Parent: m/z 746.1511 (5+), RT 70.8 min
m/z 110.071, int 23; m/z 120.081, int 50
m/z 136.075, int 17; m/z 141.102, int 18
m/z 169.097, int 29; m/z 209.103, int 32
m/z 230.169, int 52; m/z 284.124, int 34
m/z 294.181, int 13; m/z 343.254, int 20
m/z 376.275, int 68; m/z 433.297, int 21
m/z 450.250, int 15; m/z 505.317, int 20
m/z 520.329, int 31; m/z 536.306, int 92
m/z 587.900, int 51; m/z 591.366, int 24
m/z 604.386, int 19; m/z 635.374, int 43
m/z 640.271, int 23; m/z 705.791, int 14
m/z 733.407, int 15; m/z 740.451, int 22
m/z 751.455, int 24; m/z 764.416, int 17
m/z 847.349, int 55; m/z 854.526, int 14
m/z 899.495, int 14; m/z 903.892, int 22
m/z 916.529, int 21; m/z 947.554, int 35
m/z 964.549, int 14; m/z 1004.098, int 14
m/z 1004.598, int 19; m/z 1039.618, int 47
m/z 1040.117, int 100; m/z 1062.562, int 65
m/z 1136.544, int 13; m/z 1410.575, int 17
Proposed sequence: AHC(cam)LSEVEHDTMPADLPAIAADFVEDQEVC(cam)K(tmt)
Match confidence: 0.90
PTMs: carbamidomethylation on C3, carbamidomethylation on C30 and a TMT 6/10/11-plex tag on K31
Formula: C156[13C]4H249N40[15N]O55S3
Error: -0.6 ppm
Backbone bonds with an ion: 10 of 30
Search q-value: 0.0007
Protein match: Albumin (Alb, P07724)
Residues: 311-341
Precursor neutral mass: 3725.719 Da
Residues whose order the peaks leave open: A1-H2, C3-T11, P13-D15, P17-V24, E25-Q27
Annotation: y2 (536.306); y1 (376.275); b15++ (847.349); cleaved tag (230.169); imm F (120.081); y3 (635.374); internal PAD (284.124); b2 (209.103); imm H (110.071); b11++ (640.271); b16++ (903.892); b12 (1410.575); y4 (764.416); b12++ (705.791); y7 (1136.544)

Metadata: Material from Mus musculus was analysed. Conditions of this sample: strain: C57BL/6N; sex: male and female mixed in TMT set. The sample was digested using trypsin. Setup: Orbitrap Exploris 240, HCD.